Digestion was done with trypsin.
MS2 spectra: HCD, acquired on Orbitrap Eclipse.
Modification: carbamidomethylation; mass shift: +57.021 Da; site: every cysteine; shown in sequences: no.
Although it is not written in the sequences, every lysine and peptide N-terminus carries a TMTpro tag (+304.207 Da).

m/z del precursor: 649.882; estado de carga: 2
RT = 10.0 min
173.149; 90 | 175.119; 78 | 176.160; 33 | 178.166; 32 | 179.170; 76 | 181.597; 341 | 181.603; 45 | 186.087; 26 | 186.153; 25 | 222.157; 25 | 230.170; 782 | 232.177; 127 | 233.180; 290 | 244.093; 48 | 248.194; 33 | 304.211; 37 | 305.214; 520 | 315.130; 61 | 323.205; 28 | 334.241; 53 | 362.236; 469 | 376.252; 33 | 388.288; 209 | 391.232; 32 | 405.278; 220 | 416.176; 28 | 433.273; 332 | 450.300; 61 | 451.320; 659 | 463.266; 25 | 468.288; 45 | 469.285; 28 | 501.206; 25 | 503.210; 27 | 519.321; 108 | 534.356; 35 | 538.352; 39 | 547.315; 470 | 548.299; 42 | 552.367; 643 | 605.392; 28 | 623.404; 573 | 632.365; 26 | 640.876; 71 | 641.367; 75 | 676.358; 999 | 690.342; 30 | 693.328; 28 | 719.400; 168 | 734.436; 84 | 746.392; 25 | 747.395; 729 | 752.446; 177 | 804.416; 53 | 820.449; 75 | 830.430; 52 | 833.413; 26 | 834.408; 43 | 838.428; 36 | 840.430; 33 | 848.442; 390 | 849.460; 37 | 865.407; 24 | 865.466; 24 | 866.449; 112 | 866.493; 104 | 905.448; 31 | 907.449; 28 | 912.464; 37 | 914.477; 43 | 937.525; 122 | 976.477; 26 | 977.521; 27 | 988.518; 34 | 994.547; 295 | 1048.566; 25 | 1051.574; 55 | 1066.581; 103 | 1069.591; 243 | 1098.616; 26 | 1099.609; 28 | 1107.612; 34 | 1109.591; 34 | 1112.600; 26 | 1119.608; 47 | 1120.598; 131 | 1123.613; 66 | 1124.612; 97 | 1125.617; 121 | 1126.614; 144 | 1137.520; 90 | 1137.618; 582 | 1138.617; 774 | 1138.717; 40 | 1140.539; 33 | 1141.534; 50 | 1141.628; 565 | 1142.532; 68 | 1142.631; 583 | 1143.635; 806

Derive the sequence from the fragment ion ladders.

With a charge of 2+, the precursor at m/z 649.882 amounts to 1297.749 Da as a neutral molecule.

Series: y; read from: C-terminus; start: water plus a proton (19.018):
y1 451.320: +432.302 = K(+304.21)
y2 552.367: +101.047 = T
y3 623.404: +71.037 = A
y4 752.446: +129.042 = E
y5 866.493: +114.047 = N
y6 937.525: +71.032 = A
From the end of the y ladder to the whole peptide (MH+): 361.23 = G with the terminal +304.21

The b ladder begins at 1.007 (a proton) and is read from the N-terminus:
b1 362.236: +361.229 = G with the terminal +304.21
b2 433.273: +71.037 = A
b3 547.315: +114.042 = N
b4 676.358: +129.043 = E
b5 747.395: +71.037 = A
b6 848.442: +101.047 = T
Subtracting water and the last b ion from MH+: 432.30 = K(+304.21)

Match: GANEATK, calculated mass 1297.749 Da.

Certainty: 0.99
Identified fragments: internal AN (186.087) | internal NE (244.093) | intact tag (305.214) | internal ANE (315.130) | a1+ (334.241) | b1+ (362.236) | a2+ (405.278) | internal NEAT (416.176) | b2+ (433.273) | y1+ (451.320) | a3+ (519.321) | y2-H2O+ (534.356) | b3+ (547.315) | y2+ (552.367) | y3-H2O+ (605.392) | y3+ (623.404) | prec-H2O++ (640.876) | prec-NH3++ (641.367) | b4+ (676.358) | a5+ (719.400) | y4-H2O+ (734.436) | b5+ (747.395) | y4+ (752.446) | a6+ (820.449) | b6-H2O+ (830.430) | b6+ (848.442) | y5-NH3+ (849.460) | y5+ (866.493) | y6+ (937.525)